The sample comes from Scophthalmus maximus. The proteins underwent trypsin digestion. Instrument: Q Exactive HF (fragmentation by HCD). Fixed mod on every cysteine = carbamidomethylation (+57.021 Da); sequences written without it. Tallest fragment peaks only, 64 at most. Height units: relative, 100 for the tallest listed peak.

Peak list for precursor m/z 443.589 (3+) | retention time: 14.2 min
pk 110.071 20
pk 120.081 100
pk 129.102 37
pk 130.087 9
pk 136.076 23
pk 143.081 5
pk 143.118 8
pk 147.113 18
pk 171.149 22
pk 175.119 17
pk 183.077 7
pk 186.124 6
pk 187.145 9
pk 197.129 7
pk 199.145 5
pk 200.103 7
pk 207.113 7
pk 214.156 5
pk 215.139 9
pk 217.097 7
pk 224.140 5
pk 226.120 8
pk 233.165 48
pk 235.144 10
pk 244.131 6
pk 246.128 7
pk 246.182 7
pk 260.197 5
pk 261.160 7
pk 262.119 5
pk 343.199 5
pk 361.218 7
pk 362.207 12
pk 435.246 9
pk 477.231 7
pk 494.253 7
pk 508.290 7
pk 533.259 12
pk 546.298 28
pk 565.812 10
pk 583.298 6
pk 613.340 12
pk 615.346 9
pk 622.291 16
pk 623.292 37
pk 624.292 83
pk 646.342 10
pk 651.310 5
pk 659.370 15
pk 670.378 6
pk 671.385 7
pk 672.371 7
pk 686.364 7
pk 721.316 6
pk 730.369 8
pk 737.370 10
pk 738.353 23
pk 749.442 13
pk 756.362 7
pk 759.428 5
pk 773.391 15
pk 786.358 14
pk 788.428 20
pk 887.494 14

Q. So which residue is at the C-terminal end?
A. That is arginine (R).

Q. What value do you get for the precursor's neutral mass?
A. Applying (m/z − 1.00728) × 3 yields 1327.745 Da.

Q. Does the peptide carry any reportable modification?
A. Modifications to report: none.

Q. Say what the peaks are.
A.
175.119 y1 +R
361.218 y3 +SV
546.298 y5 +GQ
788.428 y7 +EI
887.494 y8 +V
565.812 y10 2+ +DK
615.346 y11 2+ +V
199.145 b2 +VV
670.378 b6
435.246 y8-H2O 2+
171.149 a2

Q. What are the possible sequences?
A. {"VVDKVEIGQSVR": "almost certain, 99%"}

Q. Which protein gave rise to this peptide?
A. Nucleoporin 210 (NUP210, A0A6A4SRR1), residues 979 to 990; the same sequence is also encoded elsewhere (other genes: 1).